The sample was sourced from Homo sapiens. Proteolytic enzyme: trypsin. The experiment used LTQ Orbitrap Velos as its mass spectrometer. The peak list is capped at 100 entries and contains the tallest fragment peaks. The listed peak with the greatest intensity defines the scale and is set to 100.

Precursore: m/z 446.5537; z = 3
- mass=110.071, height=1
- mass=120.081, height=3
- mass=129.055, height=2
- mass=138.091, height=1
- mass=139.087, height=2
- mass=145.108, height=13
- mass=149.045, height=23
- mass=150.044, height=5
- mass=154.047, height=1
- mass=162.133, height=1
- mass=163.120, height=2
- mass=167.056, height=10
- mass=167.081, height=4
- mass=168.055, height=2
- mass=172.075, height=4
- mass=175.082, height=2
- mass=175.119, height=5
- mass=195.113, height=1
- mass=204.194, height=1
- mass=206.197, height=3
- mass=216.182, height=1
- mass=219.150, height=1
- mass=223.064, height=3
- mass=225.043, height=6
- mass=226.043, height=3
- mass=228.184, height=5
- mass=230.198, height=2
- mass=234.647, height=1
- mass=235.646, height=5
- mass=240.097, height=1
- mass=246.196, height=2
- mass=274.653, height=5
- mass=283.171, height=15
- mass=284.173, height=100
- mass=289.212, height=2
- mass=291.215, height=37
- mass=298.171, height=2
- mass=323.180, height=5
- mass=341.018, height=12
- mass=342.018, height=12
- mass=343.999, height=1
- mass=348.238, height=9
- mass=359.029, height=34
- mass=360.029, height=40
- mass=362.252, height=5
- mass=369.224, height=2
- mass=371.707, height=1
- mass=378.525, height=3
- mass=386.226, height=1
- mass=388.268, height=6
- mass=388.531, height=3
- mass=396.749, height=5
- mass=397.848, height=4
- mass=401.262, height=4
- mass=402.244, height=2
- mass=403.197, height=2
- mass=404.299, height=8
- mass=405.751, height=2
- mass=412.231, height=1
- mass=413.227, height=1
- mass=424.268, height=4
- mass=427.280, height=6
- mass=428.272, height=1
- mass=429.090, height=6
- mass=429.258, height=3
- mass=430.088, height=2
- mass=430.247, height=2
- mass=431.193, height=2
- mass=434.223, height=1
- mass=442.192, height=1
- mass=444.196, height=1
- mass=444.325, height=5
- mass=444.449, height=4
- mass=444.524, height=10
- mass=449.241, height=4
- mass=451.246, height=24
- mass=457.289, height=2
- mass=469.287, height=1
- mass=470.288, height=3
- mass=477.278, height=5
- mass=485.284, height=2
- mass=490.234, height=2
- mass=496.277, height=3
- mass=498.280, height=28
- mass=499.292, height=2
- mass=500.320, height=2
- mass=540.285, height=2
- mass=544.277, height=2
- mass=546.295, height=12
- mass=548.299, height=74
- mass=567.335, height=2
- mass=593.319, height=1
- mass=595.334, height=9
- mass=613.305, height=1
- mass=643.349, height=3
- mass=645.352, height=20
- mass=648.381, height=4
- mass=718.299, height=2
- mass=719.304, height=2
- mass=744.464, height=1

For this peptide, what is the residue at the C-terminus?
K = lysine.

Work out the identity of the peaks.
291.215 is y1, 451.246 is y2, 548.299 is y3, 274.653 is y3++, 645.352 is y4, 323.180 is y4++, 371.707 is y5++, 429.258 is b3, 434.223 is y2-NH3, 412.231 is b3-NH3, 498.280 is b4-H3PO4, 595.334 is b5-H3PO4, 401.262 is a3, 145.108 is whole tag

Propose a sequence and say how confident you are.
#1 [iTRAQ4plex]-NGLS[Phospho]PPPC[Carbamidomethyl]K[iTRAQ4plex] (95%)

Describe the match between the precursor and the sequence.
Calc. m/z 446.5557, error -4.6 ppm.

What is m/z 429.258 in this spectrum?
The peak at m/z 429.258 belongs to b3, i.e. the first 3 residues (NGL), charge 1+.